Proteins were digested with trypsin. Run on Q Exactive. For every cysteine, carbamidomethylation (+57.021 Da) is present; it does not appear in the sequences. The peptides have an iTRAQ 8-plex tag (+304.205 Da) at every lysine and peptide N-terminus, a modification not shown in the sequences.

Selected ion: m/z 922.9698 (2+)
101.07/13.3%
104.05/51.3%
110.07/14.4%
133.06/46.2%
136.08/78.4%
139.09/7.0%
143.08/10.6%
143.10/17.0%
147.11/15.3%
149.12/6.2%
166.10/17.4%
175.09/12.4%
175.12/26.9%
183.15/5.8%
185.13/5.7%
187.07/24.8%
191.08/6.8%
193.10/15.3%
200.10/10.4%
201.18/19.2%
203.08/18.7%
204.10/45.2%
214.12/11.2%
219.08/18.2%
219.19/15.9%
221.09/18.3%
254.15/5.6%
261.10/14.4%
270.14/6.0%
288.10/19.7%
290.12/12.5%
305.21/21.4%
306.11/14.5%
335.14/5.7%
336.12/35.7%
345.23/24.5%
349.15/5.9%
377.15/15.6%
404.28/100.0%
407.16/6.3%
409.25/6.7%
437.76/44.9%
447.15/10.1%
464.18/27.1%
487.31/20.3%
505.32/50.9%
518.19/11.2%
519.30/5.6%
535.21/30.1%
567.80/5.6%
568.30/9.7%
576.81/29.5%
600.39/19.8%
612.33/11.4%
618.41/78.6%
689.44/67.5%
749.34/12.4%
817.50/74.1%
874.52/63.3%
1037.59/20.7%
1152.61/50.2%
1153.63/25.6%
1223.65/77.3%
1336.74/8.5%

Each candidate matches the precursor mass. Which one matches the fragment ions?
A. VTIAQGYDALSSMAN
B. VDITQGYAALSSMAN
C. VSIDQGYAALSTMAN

VTIAQGYDALSSMAN, option A.

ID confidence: very high
Matched peaks: 133.06 = y1, 204.10 = y2, 335.14 = y3, 404.28 = b1, 505.32 = b2, 618.41 = b3, 689.44 = b4, 817.50 = b5, 874.52 = b6, 1037.59 = b7, 1152.61 = b8, 1223.65 = b9, 187.07 = y2-NH3, 487.31 = b2-H2O, 600.39 = b3-H2O, 175.09 = internal MA-CO, 185.13 = internal IA, 191.08 = internal SM-CO, 193.10 = internal GY-CO, 200.10 = internal AQ, 203.08 = internal MA, 219.08 = internal SM, 221.09 = internal GY, 288.10 = internal SSM-H2O, 290.12 = internal SMA, 306.11 = internal SSM, 336.12 = internal GYD, 377.15 = internal SSMA, 464.18 = internal QGYD, 101.07 = Imm-Q, 104.05 = Imm-M, 136.08 = Imm-Y, 305.21 = cleaved tag